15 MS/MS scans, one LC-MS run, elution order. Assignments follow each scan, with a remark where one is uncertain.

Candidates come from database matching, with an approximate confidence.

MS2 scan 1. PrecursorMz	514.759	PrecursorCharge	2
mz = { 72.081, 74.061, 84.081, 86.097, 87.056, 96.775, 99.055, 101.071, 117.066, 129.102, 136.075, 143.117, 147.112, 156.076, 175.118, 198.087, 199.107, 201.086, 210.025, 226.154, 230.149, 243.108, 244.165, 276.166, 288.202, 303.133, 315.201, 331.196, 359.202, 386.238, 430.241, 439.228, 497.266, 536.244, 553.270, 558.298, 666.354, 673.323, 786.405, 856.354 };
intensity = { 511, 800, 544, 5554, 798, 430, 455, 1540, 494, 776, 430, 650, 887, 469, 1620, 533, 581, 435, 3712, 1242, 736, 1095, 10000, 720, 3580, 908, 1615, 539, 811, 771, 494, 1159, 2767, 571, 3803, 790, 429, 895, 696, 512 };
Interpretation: [+57.0215]-ANIDQAPSR
Reliability: 55%
Other possibilities: [+57.0215]-ANLDQAPSR (confidence 15%)
Peak annotations for the leading candidate: imm L/I (86.097) | imm N (87.056) | a1 (101.071) | y1 (175.118) | b2 (243.108) | y3 (359.202) | y4 (430.241) | y5 (558.298) | y6 (673.323) | y7 (786.405)

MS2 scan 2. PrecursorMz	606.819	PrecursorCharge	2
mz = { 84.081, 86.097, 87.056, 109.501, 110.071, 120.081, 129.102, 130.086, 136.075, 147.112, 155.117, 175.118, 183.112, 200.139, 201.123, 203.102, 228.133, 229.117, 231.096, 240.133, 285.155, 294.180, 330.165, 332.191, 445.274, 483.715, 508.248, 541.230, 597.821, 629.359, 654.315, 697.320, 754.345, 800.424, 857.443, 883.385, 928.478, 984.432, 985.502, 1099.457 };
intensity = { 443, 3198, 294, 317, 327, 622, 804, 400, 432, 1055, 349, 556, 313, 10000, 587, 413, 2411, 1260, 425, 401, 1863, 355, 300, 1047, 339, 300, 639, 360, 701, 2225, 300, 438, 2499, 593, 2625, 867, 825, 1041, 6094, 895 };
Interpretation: [+57.0215]-GLGAGGNPSIGQK
Reliability: 65%
Other possibilities: none close
Peak annotations: imm K-17 (84.081) | imm L/I (86.097) | a1 (87.056) | y1-18 (129.102) | y1-17 (130.086) | y1 (147.112) | int(SI-18) (183.112) | a2 (200.139) | int(SI) (201.123) | b2 (228.133) | b3 (285.155) | y3 (332.191) | y4 (445.274) | y6 (629.359) | y8 (800.424) | y9 (857.443) | y10 (928.478) | y11 (985.502)

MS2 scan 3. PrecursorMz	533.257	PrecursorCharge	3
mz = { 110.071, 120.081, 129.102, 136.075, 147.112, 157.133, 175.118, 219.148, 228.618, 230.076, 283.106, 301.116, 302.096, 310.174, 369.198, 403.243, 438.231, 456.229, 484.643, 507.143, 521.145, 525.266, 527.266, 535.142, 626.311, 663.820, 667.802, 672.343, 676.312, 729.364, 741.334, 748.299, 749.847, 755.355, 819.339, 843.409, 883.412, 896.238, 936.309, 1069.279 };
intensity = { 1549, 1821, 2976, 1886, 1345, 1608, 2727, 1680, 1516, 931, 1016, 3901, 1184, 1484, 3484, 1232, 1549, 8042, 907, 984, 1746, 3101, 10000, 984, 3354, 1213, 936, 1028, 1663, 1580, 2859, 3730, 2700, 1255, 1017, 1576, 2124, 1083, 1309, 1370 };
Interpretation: VFRPGDGNETSGAYK
Reliability: 99%
Other possibilities: none close
Calculated monoisotopic mass: 1596.7532 Da
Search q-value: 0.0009
Specificity: one end was not made by the enzyme
Order not shown by the fragments: P4-D6, G12-A13
Peak annotations: imm F (120.081) | y1-18 (129.102) | imm Y (136.075) | y1 (147.112) | a2 (219.148) | int(GDG) (230.076) | y2 (310.174) | b3 (403.243) | y4 (438.231) | y5 (525.266) | y6 (626.311) | y13-17(2+) (667.802) | b6 (672.343) | y13(2+) (676.312) | b7 (729.364) | y14-17(2+) (741.334) | y14(2+) (749.847) | y7 (755.355) | b8 (843.409)

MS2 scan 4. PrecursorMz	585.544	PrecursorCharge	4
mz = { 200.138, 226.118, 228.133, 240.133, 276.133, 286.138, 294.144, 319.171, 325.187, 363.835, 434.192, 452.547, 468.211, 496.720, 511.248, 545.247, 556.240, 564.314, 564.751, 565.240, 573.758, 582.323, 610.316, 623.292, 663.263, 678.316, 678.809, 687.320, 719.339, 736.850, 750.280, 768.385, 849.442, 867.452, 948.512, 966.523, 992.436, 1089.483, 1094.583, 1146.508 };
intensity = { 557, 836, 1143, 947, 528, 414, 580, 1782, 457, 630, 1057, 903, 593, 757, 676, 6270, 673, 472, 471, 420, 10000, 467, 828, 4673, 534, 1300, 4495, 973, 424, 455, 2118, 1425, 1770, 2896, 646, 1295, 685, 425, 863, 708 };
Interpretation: EKPQVGEVVQVGPGK[+57.0215]SNDDGSR
Reliability: 70%
Other possibilities: none close
Peak annotations: int(QV-28) (200.138) | int(PQ) (226.118) | int(QV) (228.133) | b2-18 (240.133) | int(VGE) (286.138) | y3 (319.171) | int(PQV) (325.187) | y10(3+) (363.835) | y4 (434.192) | y8(2+) (468.211) | y9(2+) (496.720) | int(PQVGE) (511.248) | y10(2+) (545.247) | b5-18 (564.314) | y11-18(2+) (564.751) | y11-17(2+) (565.240) | y11(2+) (573.758) | b5 (582.323) | int(PQVGEV) (610.316) | y12(2+) (623.292) | y6 (663.263) | y13-18(2+) (678.316) | y13-17(2+) (678.809) | y13(2+) (687.320) | y14(2+) (736.850) | b7 (768.385) | b8-18 (849.442) | b8 (867.452) | b9-18 (948.512) | b9 (966.523) | y9 (992.436) | y10 (1089.483) | b10 (1094.583) | y11 (1146.508)

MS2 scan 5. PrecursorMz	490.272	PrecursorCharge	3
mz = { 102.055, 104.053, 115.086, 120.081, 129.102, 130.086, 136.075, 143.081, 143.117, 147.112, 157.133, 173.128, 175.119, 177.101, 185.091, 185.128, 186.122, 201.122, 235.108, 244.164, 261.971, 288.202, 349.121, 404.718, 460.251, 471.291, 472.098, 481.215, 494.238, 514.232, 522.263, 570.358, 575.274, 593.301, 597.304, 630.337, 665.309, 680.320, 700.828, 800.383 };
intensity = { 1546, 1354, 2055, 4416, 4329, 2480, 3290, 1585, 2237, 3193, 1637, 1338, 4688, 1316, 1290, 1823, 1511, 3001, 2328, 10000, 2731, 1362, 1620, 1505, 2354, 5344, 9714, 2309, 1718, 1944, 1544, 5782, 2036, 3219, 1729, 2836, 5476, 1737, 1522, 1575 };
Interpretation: GGQK[+114.0317]VDTVVGAVPK
Reliability: 30%
Other possibilities: none close
Peak annotations: y1-18 (129.102) | y1-17 (130.086) | y1 (147.112) | y2 (244.164) | y5 (471.291) | y6 (570.358)

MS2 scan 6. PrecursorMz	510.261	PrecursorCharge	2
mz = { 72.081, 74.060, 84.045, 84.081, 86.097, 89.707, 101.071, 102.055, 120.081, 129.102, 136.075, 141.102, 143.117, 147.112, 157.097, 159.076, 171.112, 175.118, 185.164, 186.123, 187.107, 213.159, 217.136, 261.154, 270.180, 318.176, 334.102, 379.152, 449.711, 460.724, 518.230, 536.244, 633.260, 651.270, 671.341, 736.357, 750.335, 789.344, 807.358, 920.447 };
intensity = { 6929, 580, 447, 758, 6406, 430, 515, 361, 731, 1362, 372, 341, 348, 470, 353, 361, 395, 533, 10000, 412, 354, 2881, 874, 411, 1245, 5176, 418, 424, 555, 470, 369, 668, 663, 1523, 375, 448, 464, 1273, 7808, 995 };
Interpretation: VLGVDW[+31.9898]GGGK
Reliability: 90%
Other possibilities: none close
Calculated monoisotopic mass: 1018.5084 Da
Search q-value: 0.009
Order not shown by the fragments: none
Peak annotations: imm V (72.081) | imm K-17 (84.081) | imm L/I (86.097) | y1-18 (129.102) | int(LG-28) (143.117) | y1 (147.112) | int(GV) (157.097) | int(LG) (171.112) | a2 (185.164) | y2-18 (186.123) | y2-17 (187.107) | b2 (213.159) | y3 (261.154) | b3 (270.180) | y4 (318.176) | int(DW[+31.9898]) (334.102) | y9(2+) (460.724) | y5 (536.244) | y6-18 (633.260) | y6 (651.270) | y7 (750.335) | y8-18 (789.344) | y8 (807.358) | y9 (920.447)

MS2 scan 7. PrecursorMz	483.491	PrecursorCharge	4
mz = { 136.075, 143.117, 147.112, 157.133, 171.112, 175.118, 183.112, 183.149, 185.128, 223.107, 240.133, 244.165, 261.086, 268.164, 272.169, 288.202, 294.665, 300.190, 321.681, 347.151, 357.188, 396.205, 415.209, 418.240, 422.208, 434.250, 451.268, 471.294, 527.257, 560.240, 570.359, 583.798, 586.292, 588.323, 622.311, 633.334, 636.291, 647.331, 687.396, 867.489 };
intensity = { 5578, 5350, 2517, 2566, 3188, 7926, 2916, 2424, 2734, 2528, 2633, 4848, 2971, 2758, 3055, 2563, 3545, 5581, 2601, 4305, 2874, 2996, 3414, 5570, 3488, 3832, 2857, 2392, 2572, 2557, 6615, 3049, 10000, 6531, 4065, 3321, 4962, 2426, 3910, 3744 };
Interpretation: unassigned

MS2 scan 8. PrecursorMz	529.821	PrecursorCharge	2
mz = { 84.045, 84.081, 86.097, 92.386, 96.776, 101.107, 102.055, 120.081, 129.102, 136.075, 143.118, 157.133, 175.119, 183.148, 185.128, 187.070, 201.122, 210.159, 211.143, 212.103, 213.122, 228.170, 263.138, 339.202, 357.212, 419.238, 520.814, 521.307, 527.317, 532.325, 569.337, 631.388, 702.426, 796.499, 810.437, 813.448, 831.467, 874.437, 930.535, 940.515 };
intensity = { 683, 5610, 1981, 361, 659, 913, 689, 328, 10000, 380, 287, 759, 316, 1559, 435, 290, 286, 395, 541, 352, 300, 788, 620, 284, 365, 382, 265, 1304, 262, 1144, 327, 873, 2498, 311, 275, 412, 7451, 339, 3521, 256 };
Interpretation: KVEAIVRPF
Reliability: 90%
Other possibilities: KVEAVIRPF (confidence 5%)
Calculated monoisotopic mass: 1057.6284 Da
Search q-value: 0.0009
Specificity: one end was not made by the enzyme
Order not shown by the fragments: I5-V6, P8-F9
Peak annotations for the leading candidate: imm E-18 (84.045) | imm K-17 (84.081) | imm L/I (86.097) | a1 (101.107) | imm E (102.055) | imm F (120.081) | int(AI-28) (157.133) | int(AI) (185.128) | b2-18 (210.159) | b2-17 (211.143) | b2 (228.170) | y2 (263.138) | b3-18 (339.202) | b3 (357.212) | y3 (419.238) | parent-18(2+) (520.814) | parent-17(2+) (521.307) | y5 (631.388) | y6 (702.426) | b7 (796.499) | y7 (831.467) | y8 (930.535)

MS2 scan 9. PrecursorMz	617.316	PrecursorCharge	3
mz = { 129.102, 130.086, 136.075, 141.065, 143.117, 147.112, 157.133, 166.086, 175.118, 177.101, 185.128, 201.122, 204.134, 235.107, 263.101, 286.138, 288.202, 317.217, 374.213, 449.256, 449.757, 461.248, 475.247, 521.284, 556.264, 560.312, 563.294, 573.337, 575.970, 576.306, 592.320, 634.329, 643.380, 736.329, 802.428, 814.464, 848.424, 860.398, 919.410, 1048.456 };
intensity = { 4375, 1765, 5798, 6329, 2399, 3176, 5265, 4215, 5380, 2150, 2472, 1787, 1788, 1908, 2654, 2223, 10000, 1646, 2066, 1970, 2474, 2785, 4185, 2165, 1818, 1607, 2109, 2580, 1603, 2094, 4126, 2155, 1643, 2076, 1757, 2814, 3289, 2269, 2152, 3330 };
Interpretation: LKGDHYLSDEVAFAQR picked at isotope +1
Reliability: 75%
Other possibilities: none close
Peak annotations: imm Y (136.075) | y1 (175.118) | y3 (374.213) | y4 (521.284) | y5 (592.320) | y7-18 (802.428)

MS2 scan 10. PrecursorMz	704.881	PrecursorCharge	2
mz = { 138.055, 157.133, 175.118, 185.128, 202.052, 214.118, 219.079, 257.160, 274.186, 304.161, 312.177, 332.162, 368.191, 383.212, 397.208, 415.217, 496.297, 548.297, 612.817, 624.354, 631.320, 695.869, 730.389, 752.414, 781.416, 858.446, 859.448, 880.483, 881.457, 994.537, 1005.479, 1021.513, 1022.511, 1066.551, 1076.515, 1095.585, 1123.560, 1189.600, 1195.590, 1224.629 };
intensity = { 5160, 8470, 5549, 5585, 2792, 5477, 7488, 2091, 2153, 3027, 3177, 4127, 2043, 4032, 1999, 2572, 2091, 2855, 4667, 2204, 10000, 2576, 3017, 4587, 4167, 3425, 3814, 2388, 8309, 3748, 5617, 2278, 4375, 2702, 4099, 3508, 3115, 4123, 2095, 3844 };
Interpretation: unknown

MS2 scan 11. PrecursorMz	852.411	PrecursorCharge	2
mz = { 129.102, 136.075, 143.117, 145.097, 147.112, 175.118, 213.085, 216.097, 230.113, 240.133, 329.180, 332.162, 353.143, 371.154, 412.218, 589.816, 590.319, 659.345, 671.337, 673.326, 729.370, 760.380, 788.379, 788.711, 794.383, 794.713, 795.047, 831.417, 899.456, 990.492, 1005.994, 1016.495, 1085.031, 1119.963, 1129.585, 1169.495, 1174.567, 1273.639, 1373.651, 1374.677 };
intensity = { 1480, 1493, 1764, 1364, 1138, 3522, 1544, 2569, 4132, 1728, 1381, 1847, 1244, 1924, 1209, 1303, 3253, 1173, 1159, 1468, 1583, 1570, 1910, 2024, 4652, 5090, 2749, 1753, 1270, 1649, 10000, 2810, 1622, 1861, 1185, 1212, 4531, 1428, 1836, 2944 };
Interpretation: MAIEEINAAGGVEVDGK picked at isotope +1
Reliability: 80%
Other possibilities: none close
Peak annotations: y1-18 (129.102) | y1 (147.112) | y8 (760.380) | y9 (831.417) | y11 (1016.495) | y12 (1129.585)

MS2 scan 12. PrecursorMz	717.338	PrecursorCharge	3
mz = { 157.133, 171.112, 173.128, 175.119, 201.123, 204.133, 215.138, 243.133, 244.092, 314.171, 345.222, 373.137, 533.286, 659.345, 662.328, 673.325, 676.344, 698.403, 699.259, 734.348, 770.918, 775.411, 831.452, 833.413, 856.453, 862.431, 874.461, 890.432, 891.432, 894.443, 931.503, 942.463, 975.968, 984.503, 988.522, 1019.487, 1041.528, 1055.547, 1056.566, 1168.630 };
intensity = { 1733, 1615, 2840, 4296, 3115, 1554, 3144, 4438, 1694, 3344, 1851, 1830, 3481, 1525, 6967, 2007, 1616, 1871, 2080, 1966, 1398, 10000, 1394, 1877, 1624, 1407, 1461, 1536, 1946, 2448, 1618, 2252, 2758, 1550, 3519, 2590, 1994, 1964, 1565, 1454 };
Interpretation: IEAIGQEGDSC[+57.0215]GGVIEC[+57.0215]VVR picked at isotope +2
Reliability: 80%
Other possibilities: IEAIGQ[+0.9840]EGDSC[+57.0215]GGVIEC[+57.0215]VVR picked at isotope +1 (confidence 5%)
Peak annotations for the leading candidate: int(IG) (171.112) | y1 (175.119) | a2 (215.138) | b2 (243.133) | b3 (314.171) | y4 (533.286) | y5 (662.328) | y6 (775.411) | y8 (931.503) | y9 (988.522)

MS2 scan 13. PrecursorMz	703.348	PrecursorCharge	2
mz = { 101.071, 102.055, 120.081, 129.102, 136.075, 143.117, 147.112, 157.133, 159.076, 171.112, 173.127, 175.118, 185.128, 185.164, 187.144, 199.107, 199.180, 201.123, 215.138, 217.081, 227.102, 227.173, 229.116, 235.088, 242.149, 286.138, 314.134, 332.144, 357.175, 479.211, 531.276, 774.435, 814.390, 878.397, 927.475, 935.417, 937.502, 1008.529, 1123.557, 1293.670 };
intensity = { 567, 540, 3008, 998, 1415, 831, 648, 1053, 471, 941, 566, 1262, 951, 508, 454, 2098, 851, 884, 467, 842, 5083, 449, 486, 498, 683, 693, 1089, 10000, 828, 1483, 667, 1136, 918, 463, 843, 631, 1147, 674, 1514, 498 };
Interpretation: LAEGN[+0.9840]SIQLFPES
Reliability: 65%
Other possibilities: LAEGNSIQ[+0.9840]LFPES (confidence 15%)
Peak annotations for the leading candidate: imm Q (101.071) | imm E (102.055) | imm F (120.081) | a2 (157.133) | int(SI-28) (173.127) | b2 (185.128) | int(PE-28) (199.107) | int(SI) (201.123) | y2-18 (217.081) | int(PE) (227.102) | y2 (235.088) | int(IQ) (242.149) | y3-18 (314.134) | y3 (332.144) | y4 (479.211) | b8 (814.390) | b9 (927.475)

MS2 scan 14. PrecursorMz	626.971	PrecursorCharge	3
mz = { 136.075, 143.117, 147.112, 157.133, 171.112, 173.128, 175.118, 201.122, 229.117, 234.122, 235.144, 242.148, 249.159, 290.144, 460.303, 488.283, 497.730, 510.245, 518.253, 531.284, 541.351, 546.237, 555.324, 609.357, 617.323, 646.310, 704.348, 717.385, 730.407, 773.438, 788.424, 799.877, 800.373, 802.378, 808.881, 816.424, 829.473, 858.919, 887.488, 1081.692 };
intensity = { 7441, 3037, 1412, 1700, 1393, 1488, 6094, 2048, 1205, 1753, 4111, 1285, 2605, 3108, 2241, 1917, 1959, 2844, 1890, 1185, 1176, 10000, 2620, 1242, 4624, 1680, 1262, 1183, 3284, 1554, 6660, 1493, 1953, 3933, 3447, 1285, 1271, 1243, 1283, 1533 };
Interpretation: NFGSK[+114.0317]SADEVIEALER
Reliability: 40%
Other possibilities: none close
Peak annotations: y1 (175.118) | a2 (234.122) | y4 (488.283) | y5 (617.323) | y6 (730.407) | y7 (829.473)

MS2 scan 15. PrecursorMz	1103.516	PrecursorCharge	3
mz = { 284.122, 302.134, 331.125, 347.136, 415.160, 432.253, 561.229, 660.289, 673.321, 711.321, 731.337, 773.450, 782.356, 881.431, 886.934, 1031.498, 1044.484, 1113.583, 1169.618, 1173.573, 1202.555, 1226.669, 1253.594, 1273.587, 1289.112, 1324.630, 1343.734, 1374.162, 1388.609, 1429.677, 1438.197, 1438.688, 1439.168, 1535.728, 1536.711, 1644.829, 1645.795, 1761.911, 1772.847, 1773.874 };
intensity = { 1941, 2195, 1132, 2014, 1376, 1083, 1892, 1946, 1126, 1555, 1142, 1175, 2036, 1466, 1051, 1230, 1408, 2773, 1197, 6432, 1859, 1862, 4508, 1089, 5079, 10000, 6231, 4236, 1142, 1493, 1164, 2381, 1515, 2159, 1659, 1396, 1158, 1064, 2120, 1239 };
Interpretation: DVSMQVAAC[+57.0215]PNVEYVSTDDIPQDIIDREK picked at isotope +1
Reliability: 90%
Other possibilities: none close
Calculated monoisotopic mass: 3306.5384 Da
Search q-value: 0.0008
Order not shown by the fragments: D1-S3, P10-V15, S16-D19, P21-D23, I24-D26, R27-K29
Peak annotations: b3-18 (284.122) | b3 (302.134) | int(SMQ) (347.136) | b4-18 (415.160) | y3 (432.253) | b5 (561.229) | b6 (660.289) | b7 (731.337) | y6 (773.450) | y9 (1113.583) | y20(2+) (1173.573) | y10 (1226.669) | y21(2+) (1253.594) | y22(2+) (1289.112) | y23(2+) (1324.630) | y24(2+) (1374.162) | y25-17(2+) (1429.677) | y25(2+) (1438.197) | y25(2+) isotope (1438.688) | y14 (1644.829)

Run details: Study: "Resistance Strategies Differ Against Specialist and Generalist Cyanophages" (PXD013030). The sample: organism: Synechococcus; treatment: cyanophage infection. The digest was prepared with trypsin. Spectra were recorded on Q Exactive using HCD fragmentation.